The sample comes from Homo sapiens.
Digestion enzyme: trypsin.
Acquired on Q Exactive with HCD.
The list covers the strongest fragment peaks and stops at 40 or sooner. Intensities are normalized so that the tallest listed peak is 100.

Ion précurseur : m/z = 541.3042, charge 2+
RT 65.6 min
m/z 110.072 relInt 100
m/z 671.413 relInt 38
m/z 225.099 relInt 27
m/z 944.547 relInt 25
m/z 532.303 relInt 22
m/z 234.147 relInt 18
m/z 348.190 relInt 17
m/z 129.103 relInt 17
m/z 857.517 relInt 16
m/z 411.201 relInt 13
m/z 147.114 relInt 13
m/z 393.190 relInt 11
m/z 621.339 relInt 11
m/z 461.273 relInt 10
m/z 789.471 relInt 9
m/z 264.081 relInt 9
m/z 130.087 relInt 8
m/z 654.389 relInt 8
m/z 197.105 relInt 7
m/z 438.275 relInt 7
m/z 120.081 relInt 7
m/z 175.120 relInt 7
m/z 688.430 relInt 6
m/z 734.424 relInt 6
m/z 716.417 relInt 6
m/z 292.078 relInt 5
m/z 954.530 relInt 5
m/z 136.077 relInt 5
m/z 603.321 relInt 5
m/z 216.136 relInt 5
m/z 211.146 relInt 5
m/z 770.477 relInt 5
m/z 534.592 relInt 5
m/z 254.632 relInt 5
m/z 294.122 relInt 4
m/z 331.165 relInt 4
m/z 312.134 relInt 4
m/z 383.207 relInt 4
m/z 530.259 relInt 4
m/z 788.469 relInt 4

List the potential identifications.
HSSVPLLNSK (99%)

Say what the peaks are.
H immonium 110.07
y1-H2O 129.10
y1-NH3 130.09
y1 147.11
a2 197.11
internal PL 211.15
y2-H2O 216.14
b2 225.10
y2 234.15
b5++ 254.63
b3-H2O 294.12
b3 312.13
y3-NH3 331.17
y3 348.19
a4 383.21
b4-H2O 393.19
b4 411.20
internal PLLN 438.28
y4 461.27
prec-H2O++ 532.30
b6 621.34
y6-NH3 654.39
y6 671.41
b7-H2O 716.42
b7 734.42
y7 770.48
y8 857.52
y9 944.55

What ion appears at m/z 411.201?
The peak at m/z 411.201 is assigned to b4, which represents the first 4 residues (HSSV), charge 1+.

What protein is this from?
Acetyl-CoA carboxylase 1 (ACACA, Q13085), residues 1907 to 1916.